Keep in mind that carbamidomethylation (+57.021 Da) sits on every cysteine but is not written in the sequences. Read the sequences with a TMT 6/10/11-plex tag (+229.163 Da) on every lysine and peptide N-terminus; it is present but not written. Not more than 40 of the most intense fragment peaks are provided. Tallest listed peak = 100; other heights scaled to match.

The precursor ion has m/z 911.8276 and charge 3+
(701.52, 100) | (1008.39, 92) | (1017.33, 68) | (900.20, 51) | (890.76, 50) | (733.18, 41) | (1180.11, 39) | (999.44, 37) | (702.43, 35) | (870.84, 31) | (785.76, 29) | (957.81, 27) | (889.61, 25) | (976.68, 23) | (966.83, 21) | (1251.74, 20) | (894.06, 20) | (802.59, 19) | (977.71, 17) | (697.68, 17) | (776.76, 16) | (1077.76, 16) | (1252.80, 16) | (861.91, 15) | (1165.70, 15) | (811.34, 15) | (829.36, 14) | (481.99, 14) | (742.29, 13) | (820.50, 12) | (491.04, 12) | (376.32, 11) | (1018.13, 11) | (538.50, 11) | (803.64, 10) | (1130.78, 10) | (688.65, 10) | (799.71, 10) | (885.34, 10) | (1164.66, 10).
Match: VVASVHASISGSSASSTSSTPEVK, probability 0.90
Mods: only the fixed ones; Molecular formula: C110[13C]8H199N29[15N]2O42; Share of listed intensity explained: 66%; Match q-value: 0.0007; From protein: Arf-GAP domain and FG repeat-containing protein 1 (AGFG1, P52594); Location: 135-158; Protein's organism: Homo sapiens; Precursor neutral mass: 2732.461 Da
Peak labels:
(701.52, 100) y4 | (1008.39, 92) b20-H2O++ | (1017.33, 68) b20++ | (900.20, 51) ? | (890.76, 50) ? | (733.18, 41) b14-H2O++ | (1180.11, 39) ? | (999.44, 37) ? | (702.43, 35) y4 iso1 | (870.84, 31) b17-H2O++ | (785.76, 29) b15++ | (957.81, 27) b19-H2O++ | (889.61, 25) y6 | (976.68, 23) y7 | (966.83, 21) b19++ | (1251.74, 20) y10 | (894.06, 20) ? | (802.59, 19) y5 | (977.71, 17) y7 iso1 | (697.68, 17) b13-H2O++ | (776.76, 16) ? | (1077.76, 16) y8 | (1252.80, 16) y10 iso1 | (861.91, 15) ? | (1165.70, 15) ? | (811.34, 15) ? | (829.36, 14) b16++ | (481.99, 14) ? | (742.29, 13) b14++ | (820.50, 12) ? | (491.04, 12) b8++ | (376.32, 11) y1 | (1018.13, 11) ? | (538.50, 11) ? | (803.64, 10) y5 iso1 | (1130.78, 10) ? | (688.65, 10) ? | (799.71, 10) ? | (885.34, 10) ? | (1164.66, 10) y9.

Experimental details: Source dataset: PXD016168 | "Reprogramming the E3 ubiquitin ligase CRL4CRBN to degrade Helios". The sample originates from Homo sapiens. Recorded for this sample: run type: fraction series; strain: Jurkat; material: cells; health: T-cell acute lymphoblastic leukemia cell line; time: 4 hours; tmt channels: vehicle (DMSO) x3, ALV1 1 µM, ALV2 1 µM; fraction: 14. The proteins had been digested by trypsin. How were the spectra acquired? On Orbitrap Fusion Lumos, using CID. Fragment m/z values are accurate only to about 0.5.